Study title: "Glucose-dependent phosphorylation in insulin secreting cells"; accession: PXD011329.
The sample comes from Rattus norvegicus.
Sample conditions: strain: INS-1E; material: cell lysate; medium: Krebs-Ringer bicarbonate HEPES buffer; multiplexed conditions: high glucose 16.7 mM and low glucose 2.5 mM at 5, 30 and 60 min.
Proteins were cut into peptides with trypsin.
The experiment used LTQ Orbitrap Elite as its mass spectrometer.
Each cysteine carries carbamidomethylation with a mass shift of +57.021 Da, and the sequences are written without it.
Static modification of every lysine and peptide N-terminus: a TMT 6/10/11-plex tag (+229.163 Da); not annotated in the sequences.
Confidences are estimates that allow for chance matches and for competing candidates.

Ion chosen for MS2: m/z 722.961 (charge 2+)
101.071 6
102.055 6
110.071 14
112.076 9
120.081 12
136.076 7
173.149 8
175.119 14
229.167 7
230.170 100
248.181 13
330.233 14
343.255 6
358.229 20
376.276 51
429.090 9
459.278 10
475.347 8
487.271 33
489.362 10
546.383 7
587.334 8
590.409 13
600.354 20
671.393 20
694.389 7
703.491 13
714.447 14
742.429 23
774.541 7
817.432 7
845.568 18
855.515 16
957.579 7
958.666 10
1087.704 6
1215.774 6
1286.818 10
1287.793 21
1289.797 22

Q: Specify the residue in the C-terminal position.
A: Lysine, i.e. K.

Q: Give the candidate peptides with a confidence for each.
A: QELAALTLK
P(correct): 0.99

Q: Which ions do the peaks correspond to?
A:
intact tag: 230.170
y1: 376.276
b2: 487.271
b5: 742.429
b1: 358.229
b4: 671.393
b3: 600.354
y6: 845.568
b6: 855.515
a1: 330.233
parent-NH3^2: 714.447
y3: 590.409
y4: 703.491
a2: 459.278
y2: 489.362
y8: 1087.704
immonium E: 102.055
immonium Q: 101.071

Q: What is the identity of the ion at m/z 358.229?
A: The signal at m/z 358.229 is annotated b1: the first residue (Q), charge 1+.

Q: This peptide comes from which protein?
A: Similar to SUN2 (Predicted), isoform CRA_a (Sun2, A6HST7), residues 436 to 444.

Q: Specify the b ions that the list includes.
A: b1, b2, b3, b4, b5 and b6.

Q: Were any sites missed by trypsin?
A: No missed sites.